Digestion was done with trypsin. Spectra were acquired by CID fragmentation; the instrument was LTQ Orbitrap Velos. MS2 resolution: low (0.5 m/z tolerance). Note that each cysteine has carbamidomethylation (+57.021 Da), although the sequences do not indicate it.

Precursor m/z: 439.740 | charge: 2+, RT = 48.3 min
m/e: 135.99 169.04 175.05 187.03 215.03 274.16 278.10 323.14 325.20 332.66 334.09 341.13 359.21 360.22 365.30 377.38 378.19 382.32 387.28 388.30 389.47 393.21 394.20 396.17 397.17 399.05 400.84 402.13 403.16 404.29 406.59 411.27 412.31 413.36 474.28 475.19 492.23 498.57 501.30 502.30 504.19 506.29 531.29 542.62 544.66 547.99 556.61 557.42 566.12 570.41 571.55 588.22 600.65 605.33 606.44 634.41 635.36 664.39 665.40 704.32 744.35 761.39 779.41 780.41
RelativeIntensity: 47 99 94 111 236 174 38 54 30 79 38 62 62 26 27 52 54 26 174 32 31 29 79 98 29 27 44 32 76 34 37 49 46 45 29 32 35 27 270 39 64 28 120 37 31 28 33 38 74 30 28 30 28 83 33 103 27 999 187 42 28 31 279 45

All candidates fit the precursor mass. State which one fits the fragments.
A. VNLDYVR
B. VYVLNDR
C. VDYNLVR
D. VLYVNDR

Candidate C: VDYNLVR.

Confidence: 99%
Fragment ions:
  175.05 y1
  274.16 y2
  387.28 y3
  501.30 y4
  664.39 y5
  779.41 y6
  215.03 b2
  378.19 b3
  492.23 b4
  605.33 b5
  704.32 b6
  761.39 y6-H2O
  474.28 b4-H2O
  475.19 b4-NH3
  187.03 a2
  135.99 immonium Y
  388.30 y3 M+1
  502.30 y4 M+1
  606.44 b5 M+1
  665.40 y5 M+1
  780.41 y6 M+1